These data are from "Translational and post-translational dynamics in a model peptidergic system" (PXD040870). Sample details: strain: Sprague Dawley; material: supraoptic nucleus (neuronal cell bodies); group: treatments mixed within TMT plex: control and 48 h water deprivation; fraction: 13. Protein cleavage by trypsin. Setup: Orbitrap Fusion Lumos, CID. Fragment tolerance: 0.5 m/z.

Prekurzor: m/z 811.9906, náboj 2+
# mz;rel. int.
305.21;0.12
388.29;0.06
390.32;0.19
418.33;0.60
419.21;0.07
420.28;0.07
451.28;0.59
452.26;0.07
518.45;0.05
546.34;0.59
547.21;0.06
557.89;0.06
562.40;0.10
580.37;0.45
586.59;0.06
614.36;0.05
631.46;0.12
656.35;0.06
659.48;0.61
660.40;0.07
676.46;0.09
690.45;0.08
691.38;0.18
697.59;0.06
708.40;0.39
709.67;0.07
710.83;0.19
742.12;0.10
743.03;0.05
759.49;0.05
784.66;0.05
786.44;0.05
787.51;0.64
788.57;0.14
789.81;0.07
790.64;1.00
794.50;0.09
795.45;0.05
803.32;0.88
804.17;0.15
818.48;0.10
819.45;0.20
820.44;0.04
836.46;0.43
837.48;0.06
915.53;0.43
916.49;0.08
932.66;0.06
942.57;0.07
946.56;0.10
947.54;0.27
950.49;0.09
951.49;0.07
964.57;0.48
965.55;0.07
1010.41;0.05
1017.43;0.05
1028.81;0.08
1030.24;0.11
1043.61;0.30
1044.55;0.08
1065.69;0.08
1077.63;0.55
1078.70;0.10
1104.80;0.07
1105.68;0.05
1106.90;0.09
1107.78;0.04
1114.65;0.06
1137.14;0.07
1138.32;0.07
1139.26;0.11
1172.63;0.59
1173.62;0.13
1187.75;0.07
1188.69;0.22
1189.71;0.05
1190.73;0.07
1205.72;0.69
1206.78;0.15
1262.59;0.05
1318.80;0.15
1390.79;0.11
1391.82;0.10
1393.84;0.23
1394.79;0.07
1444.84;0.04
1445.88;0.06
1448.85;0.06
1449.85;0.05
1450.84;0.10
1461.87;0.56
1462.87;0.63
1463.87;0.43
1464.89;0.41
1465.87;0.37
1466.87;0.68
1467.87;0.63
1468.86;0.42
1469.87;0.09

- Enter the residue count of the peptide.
  Residue count: 8.

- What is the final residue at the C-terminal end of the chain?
  Lysine (K).

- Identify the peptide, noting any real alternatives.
  - [TMTpro]-LQLQQQEK[TMTpro]	very high, 99%

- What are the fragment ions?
  803.32 → prec-H2O++
1205.72 → y7
787.51 → b4
659.48 → b3
418.33 → b1
451.28 → y1
546.34 → b2
1172.63 → b7
1077.63 → y6
964.57 → y5
580.37 → y2
915.53 → b5
836.46 → y4
708.40 → y3
1043.61 → b6
947.54 → y5-NH3
1188.69 → y7-NH3
819.45 → y4-NH3
390.32 → a1
691.38 → y3-NH3
1206.78 → y7 M+1
788.57 → b4 M+1
1173.62 → b7 M+1
631.46 → a3
818.48 → y4-H2O
1078.70 → y6 M+1
946.56 → y5-H2O
562.40 → y2-H2O
916.49 → b5 M+1
690.45 → y3-H2O
1044.55 → b6 M+1
965.55 → y5 M+1
419.21 → b1 M+1
452.26 → y1 M+1
660.40 → b3 M+1
1187.75 → y7-H2O
547.21 → b2 M+1
837.48 → y4 M+1
518.45 → a2
759.49 → a4
1189.71 → y7-NH3 M+1
820.44 → y4-NH3 M+1